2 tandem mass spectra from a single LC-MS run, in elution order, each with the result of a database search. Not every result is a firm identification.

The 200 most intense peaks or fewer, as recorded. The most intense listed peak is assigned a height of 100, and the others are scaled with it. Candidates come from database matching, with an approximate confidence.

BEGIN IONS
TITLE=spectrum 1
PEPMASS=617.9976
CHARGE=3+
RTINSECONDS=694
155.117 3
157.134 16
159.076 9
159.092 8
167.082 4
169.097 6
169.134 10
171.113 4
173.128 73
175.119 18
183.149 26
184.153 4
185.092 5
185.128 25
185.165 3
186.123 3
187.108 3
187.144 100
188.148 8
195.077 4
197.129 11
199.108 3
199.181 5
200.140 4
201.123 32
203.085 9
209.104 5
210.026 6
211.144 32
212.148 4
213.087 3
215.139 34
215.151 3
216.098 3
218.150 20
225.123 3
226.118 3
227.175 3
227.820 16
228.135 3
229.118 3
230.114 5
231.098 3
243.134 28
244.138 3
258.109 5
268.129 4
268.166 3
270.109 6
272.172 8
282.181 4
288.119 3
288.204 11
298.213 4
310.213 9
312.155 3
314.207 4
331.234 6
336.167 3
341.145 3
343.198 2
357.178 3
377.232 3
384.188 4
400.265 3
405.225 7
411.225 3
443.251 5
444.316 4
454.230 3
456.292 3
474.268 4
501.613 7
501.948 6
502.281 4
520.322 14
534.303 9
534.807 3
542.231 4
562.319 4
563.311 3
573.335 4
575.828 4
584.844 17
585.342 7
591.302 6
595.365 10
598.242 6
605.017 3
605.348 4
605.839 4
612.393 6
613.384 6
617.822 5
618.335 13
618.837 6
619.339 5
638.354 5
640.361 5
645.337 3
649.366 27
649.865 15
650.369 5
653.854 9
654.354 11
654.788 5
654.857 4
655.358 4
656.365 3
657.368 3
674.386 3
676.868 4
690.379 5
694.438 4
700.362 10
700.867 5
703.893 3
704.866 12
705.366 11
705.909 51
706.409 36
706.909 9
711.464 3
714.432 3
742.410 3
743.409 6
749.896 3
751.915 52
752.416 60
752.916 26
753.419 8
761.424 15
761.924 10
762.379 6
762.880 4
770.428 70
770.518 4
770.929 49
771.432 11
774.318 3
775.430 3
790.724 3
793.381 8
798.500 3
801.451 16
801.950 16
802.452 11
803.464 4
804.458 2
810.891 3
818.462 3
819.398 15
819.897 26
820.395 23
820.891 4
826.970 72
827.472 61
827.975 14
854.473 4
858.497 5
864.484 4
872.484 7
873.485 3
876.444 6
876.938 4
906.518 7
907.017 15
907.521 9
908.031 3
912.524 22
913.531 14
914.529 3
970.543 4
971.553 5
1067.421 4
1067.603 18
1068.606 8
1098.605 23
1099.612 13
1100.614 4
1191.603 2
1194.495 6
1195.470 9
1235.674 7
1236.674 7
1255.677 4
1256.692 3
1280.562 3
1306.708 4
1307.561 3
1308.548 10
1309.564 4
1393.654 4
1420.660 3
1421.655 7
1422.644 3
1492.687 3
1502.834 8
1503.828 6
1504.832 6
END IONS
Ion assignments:
175.119	y1
216.098	b3
288.204	y2
534.303	y9++
534.807	y9++ isotope
676.868	y12++
798.500	y6
970.543	y8
1067.603	y9
1068.606	y9 isotope
1255.677	y11
First choice: GGTNVAPSTPGDLLFHIR
Conf.: very weak, 25%
Looks chimeric with: TLNDMRQEYEQLIAK/3 at m/z 617.98, with b2 215.139, y2 218.150, y3 331.234, y4 444.316, y7 864.484, b10 1280.562

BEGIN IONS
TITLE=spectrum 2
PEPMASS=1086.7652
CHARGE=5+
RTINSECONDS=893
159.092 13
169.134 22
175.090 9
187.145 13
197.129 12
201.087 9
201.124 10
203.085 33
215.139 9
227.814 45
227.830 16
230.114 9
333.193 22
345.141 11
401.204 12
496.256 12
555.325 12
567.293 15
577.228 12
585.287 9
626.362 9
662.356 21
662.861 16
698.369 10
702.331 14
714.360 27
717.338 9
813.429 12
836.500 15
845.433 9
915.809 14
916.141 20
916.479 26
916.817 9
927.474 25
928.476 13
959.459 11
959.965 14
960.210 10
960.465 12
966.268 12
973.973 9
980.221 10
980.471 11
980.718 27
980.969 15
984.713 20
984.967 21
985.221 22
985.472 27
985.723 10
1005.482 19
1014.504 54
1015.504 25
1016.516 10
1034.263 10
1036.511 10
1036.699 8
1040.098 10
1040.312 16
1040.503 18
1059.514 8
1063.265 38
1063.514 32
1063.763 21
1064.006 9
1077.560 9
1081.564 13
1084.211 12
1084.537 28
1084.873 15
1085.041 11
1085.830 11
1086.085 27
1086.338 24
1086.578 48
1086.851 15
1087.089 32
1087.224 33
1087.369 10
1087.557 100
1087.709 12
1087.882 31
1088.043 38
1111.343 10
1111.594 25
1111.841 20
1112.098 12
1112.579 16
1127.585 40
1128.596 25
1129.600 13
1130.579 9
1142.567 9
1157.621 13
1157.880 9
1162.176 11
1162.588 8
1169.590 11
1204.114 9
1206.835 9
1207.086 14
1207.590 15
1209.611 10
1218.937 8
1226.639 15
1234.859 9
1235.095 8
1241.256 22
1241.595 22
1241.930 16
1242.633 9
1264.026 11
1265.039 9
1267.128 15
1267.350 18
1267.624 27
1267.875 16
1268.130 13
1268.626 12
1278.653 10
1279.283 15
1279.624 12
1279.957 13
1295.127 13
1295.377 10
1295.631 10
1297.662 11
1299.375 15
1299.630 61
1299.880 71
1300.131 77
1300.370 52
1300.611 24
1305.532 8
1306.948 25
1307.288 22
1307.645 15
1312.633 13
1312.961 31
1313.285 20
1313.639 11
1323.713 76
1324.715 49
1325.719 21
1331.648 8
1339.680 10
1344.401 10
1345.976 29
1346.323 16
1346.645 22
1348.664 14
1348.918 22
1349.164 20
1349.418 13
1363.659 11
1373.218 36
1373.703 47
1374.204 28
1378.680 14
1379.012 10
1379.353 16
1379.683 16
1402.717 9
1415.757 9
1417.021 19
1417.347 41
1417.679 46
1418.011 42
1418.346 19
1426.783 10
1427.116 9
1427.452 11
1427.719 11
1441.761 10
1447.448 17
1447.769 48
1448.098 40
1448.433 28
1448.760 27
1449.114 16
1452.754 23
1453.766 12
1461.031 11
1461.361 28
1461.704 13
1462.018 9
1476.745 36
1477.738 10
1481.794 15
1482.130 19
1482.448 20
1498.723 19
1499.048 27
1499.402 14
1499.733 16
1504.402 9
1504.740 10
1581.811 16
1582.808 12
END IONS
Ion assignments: none made
First choice: unknown

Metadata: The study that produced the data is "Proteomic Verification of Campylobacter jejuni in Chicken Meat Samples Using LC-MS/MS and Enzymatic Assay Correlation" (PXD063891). Experimental condition: material: bacterial colonies isolated from retail chicken meat; medium: selective agar, microaerobic, 37 °C; extract: whole-cell lysate, in-gel trypsin digest. The digest was prepared with trypsin. Instrument | Orbitrap Exploris 240.